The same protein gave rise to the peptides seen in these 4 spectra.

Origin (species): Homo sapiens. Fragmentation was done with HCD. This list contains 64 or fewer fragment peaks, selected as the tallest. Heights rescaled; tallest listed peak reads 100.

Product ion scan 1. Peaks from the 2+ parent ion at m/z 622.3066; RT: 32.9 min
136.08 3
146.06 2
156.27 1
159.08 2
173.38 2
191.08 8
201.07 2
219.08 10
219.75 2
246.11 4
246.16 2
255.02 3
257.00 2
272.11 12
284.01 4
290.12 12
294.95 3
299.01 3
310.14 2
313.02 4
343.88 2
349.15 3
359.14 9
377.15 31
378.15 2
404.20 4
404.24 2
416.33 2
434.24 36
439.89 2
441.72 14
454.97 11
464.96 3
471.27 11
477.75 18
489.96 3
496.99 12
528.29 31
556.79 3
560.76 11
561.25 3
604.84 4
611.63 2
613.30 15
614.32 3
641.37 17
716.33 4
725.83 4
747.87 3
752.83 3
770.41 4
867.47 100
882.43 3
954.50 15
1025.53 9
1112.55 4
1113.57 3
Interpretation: MSASPELGPAQR [0.99]
Ion assignments: 471.27: y4, 528.29: y5, 641.37: y6, 770.41: y7, 867.47: y8, 434.24: y8^2, 954.50: y9, 477.75: y9^2, 1025.53: y10, 556.79: y11^2, 219.08: b2, 290.12: b3, 377.15: b4, 716.33: b7, 201.07: b2-H2O, 272.11: b3-H2O, 359.14: b4-H2O, 191.08: a2, 349.15: a4, 613.30: prec-H2O^2, 159.08: internal-SA, 246.11: internal-SAS

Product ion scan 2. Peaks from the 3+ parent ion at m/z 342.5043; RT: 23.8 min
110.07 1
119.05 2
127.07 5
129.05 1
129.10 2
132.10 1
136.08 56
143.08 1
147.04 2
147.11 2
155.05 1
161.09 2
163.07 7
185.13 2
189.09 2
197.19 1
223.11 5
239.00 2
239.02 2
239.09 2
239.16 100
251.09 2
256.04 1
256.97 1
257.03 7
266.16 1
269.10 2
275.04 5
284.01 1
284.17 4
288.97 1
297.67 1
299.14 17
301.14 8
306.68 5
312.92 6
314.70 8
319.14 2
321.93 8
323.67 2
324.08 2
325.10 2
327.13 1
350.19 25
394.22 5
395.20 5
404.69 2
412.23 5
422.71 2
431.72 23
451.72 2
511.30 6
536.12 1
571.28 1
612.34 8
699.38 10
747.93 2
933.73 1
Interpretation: YYSTVQHK [0.99]
Ion assignments: 147.11: y1, 284.17: y2, 412.23: y3, 511.30: y4, 612.34: y5, 306.68: y5^2, 699.38: y6, 350.19: y6^2, 431.72: y7^2, 327.13: b2, 129.10: y1-H2O, 266.16: y2-H2O, 394.22: y3-H2O, 395.20: y3-NH3, 297.67: y5-H2O^2, 422.71: y7-H2O^2, 299.14: a2, 161.09: internal-ST-CO, 189.09: internal-ST, 110.07: imm. H, 136.08: imm. Y

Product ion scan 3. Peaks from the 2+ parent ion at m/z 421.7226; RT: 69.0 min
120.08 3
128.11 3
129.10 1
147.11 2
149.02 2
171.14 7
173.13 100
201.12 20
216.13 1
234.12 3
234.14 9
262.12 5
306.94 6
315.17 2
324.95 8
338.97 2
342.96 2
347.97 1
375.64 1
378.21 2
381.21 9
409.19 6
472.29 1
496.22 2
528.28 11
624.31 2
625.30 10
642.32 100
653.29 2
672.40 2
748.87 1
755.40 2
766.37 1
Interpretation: SINFFSK [0.99]
Ion assignments: 147.11: y1, 234.14: y2, 381.21: y3, 528.28: y4, 642.32: y5, 755.40: y6, 378.21: y6^2, 201.12: b2, 315.17: b3, 129.10: y1-H2O, 216.13: y2-H2O, 624.31: y5-H2O, 625.30: y5-NH3, 173.13: a2, 234.12: internal-NF-CO, 262.12: internal-NF, 409.19: internal-NFF, 496.22: internal-NFFS, 120.08: imm. F

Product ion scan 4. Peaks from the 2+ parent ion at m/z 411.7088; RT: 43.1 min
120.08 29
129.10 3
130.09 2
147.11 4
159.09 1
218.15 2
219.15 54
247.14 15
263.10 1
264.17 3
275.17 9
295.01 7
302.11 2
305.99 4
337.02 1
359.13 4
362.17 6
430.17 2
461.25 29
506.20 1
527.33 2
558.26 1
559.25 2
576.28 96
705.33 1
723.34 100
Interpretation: VFDWGAK [0.99]
Ion assignments: 147.11: y1, 218.15: y2, 275.17: y3, 461.25: y4, 576.28: y5, 723.34: y6, 247.14: b2, 362.17: b3, 129.10: y1-H2O, 130.09: y1-NH3, 558.26: y5-H2O, 559.25: y5-NH3, 705.33: y6-H2O, 219.15: a2, 263.10: internal-FD, 302.11: internal-DW, 359.13: internal-DWG, 430.17: internal-DWGA, 506.20: internal-FDWG, 120.08: imm. F, 159.09: imm. W

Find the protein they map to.
4'-phosphopantetheine phosphatase (PANK4, Q9NVE7).

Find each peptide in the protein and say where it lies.
YYSTVQHK (50-57), SINFFSK (339-345), MSASPELGPAQR (390-401), VFDWGAK (566-572).

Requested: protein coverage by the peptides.
The coverage comes to 34 of 773 residues, or 4%.